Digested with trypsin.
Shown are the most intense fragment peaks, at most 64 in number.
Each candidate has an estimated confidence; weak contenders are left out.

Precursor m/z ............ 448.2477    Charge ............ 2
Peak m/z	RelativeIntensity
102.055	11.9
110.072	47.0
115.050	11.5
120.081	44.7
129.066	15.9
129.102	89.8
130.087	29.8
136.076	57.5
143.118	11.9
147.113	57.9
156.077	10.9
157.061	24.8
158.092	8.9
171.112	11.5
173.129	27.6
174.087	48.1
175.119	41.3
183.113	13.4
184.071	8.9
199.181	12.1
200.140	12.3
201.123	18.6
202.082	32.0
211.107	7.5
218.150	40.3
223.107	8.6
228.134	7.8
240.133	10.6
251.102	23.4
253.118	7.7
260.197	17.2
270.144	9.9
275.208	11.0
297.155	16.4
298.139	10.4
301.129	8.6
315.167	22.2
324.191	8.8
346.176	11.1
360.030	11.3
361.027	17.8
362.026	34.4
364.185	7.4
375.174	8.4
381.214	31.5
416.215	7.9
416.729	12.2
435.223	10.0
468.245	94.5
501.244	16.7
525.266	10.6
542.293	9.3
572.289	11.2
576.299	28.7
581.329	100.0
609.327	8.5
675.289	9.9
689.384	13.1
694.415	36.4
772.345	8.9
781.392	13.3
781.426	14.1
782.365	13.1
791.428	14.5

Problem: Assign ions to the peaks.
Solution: 129.102 -> y1-H2O, 130.087 -> y1-NH3, 136.076 -> imm. Y, 147.113 -> y1, 174.087 -> a2, 184.071 -> b2-H2O, 200.140 -> y2-H2O, 201.123 -> y2-NH3, 202.082 -> b2, 218.150 -> y2, 223.107 -> SY-CO internal, 251.102 -> SY internal, 297.155 -> b3-H2O, 298.139 -> b3-NH3, 315.167 -> b3, 364.185 -> y3-NH3, 381.214 -> y3, 435.223 -> ISYA internal, 468.245 -> y4, 581.329 -> y5, 694.415 -> y6

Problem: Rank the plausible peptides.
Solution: {"NSLISYAK": 0.99}

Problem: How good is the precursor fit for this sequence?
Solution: Calculation gives m/z 448.2478, hence an error of -0.3 ppm.

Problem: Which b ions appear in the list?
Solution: b2 and b3.

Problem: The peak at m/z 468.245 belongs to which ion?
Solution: The annotation at m/z 468.245 is y4, which stands for the last 4 residues (SYAK), charge 1+.